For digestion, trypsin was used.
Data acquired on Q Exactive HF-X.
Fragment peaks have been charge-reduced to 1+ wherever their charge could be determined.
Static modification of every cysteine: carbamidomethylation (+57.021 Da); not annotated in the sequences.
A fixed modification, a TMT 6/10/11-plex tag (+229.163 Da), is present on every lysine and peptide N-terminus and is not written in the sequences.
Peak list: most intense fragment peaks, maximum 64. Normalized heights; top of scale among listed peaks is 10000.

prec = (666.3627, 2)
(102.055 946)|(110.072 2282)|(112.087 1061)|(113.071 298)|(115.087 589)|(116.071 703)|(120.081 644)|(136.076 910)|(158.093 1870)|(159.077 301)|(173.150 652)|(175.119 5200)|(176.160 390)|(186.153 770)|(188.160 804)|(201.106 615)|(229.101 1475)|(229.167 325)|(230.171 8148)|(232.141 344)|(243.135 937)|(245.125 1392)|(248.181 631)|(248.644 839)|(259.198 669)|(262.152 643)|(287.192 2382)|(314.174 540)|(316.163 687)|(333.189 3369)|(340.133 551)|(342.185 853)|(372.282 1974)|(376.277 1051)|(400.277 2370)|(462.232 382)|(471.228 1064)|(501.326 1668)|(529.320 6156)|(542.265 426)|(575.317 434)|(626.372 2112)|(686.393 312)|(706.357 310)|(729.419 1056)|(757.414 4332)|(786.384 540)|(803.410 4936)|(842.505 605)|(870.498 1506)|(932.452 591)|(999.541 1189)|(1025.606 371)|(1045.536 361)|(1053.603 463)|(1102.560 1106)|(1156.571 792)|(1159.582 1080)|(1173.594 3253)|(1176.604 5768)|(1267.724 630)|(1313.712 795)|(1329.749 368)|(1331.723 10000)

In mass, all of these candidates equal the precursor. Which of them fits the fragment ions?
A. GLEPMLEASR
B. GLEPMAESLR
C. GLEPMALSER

Selected: A, GLEPMLEASR. A count of matched b and y ions gives 16 for A, 11 for B and 11 for C.

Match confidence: 99%
Matched peaks:
ion	m/z
prec	1331.723
whole tag	230.171
b3	529.320
y1	175.119
y7	803.410
b5	757.414
y3	333.189
b1	287.192
b2	400.277
b4	626.372
a2	372.282
y1-NH3	158.093
a3	501.326
b6	870.498
int PM	229.101
y2-NH3	245.125
b7	999.541
int LEPM	471.228
immonium R-NH3	112.087
a5	729.419
immonium E	102.055
int LE	243.135
int PML	342.185
y3-NH3	316.163
a1	259.198
y2	262.152
int PM-CO	201.106
a6	842.505
y8	932.452
int LEA	314.174
y7-NH3	786.384
y5	575.317
int PMLEA	542.265
y4	462.232
y9	1045.536
y6	706.357
int AS	159.077